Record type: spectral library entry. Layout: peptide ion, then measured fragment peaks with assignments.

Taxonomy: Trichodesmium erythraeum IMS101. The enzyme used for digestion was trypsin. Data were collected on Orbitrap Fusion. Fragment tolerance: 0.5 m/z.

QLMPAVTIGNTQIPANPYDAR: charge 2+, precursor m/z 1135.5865
141.11 10
169.08 15
175.18 7 y1
197.19 8
199.13 9
214.14 10 a2
224.12 11 b2-H2O
228.15 10 y2-H2O
240.17 7
242.11 19 b2
246.13 55 y2
268.17 14
283.15 6
341.22 19
351.21 23
352.18 7
355.18 6 b3-H2O
356.24 10 b3-NH3
369.23 19
373.15 23 b3
374.19 7 b3 iso1
396.30 12
453.17 10 b4-NH3
482.30 6
497.22 11
509.30 12
523.36 6 b5-H2O
524.25 6
525.29 11
526.24 7
537.28 6
604.31 8 y5-NH3
621.27 23 y5
622.30 14
723.36 9 b7-H2O
724.67 7
735.39 9 y6
736.33 7
737.37 8
882.34 9
884.24 11
903.44 100 y8
904.41 53 y8 iso1
904.84 7
905.51 12
906.88 7
927.52 10
941.15 10
1016.45 11 y9
1017.59 10
1126.58 11
1144.48 8 y10
1181.30 8
1246.56 14
1360.68 8
1416.64 32 y13
1417.56 28 y13 iso1
1418.61 17
1529.66 14 y14
1530.71 7 y14 iso1
1630.80 10 y15
1631.79 18 b16-H2O
1632.73 8
1898.87 7
Probability correct: 99%

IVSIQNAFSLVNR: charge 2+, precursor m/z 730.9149
136.10 7
143.09 6
173.09 28
175.14 16 y1
185.15 50 a2
187.10 8
201.06 13
213.17 39 b2
234.11 7
242.15 10
243.10 7
272.17 7
282.21 37 b3-H2O
283.15 9
289.12 17 y2
300.15 31 b3
314.10 9
329.19 9
351.23 7
367.23 8
368.18 7
379.17 9
385.24 6 a4
388.20 14 y3
395.19 6
411.18 7
443.26 7
444.14 10
501.30 10 y4
507.22 7
514.27 11
515.73 12 y9-H2O++
516.25 10
588.30 44 y5
589.37 16 y5 iso1
616.30 9
714.37 7
718.32 7 y6-NH3
735.39 69 y6
736.41 17 y6 iso1
761.33 7
806.45 54 y7
807.43 14 y7 iso1
867.40 7
903.45 10 y8-NH3
920.50 100 y8
921.44 32 y8 iso1
924.46 7
1030.52 9 y9-H2O
1031.47 33 y9-NH3
1032.52 11 y9-NH3 iso1
1048.56 94 y9
1049.47 40 y9 iso1
1050.55 11
1078.43 24
1079.44 13
1161.59 21 y10
1162.52 10 y10 iso1
1231.56 10 y11-NH3
1232.58 6 y11-NH3 iso1
1248.64 76 y11
1249.64 46 y11 iso1
1250.17 7
1250.67 8
Probability correct: 99%

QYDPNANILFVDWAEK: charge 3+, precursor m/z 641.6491
136.04 17 Y immonium
159.12 15 W immonium
171.17 15
173.10 44
201.12 15
212.12 14
227.13 21
233.09 16
276.06 14 y2
277.14 18
283.11 13
326.16 23
327.15 13
341.25 13
342.15 14
347.16 15 y3
348.11 14
363.25 14
364.16 16
381.75 13
397.18 17
398.16 16
399.13 17
425.19 16
426.29 19
428.16 16
447.10 14
471.15 16
473.24 15
487.23 14
510.19 16
533.27 33 y4
534.23 20
538.22 14
540.04 16
573.26 14
578.26 13
584.27 17
618.17 17 b5
619.27 16
648.24 24 y5
649.33 14
667.32 17
672.22 13 b6-NH3
742.42 22
743.44 13
744.32 13
747.33 25 y6
748.27 21
762.28 100
763.33 34
764.36 17
785.34 19
786.32 44 b7-NH3
787.35 14 b7-NH3 iso1
788.32 15
803.31 30 b7
804.34 19 b7 iso1
825.40 18
855.45 18
894.38 43 y7
895.39 35
899.39 18
1008.49 18
Probability correct: 99%

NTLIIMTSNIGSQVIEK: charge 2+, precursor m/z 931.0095
175.18 7
188.11 9 a2
198.07 12 b2-H2O
199.14 12
216.14 35 b2
217.11 13
276.15 9 y2
285.11 7
297.18 10
301.16 10 a3
311.12 23 b3-H2O
312.13 8
315.17 8
329.13 44 b3
330.13 12
360.14 19
372.17 12 y3-NH3
389.26 11 y3
414.17 9 a4
424.22 9 b4-H2O
425.27 7
432.19 7
442.26 28 b4
443.25 10 b4 iso1
488.34 7 y4
547.20 7
555.34 9 b5
595.23 10
599.26 11 y5-NH3
678.30 11
703.36 7 y6
760.39 22 y7
761.45 11 y7 iso1
816.57 7
873.52 13 y8
874.46 6
876.45 19
877.44 6
901.36 6
963.53 17
987.50 8 y9
988.50 6 b9
992.45 7
1074.52 10 y10
1075.52 8 y10 iso1
1105.47 6
1162.52 35
1163.51 11
1175.53 14 y11
1176.55 9 y11 iso1
1189.57 100
1190.54 27
1261.57 8
1304.57 12
1306.68 15 y12
1307.59 17
1308.62 6
1318.62 34
1319.63 10
1419.71 13 y13
1420.66 13 y13 iso1
1421.70 10
1548.69 29
1549.72 14
Probability correct: 99%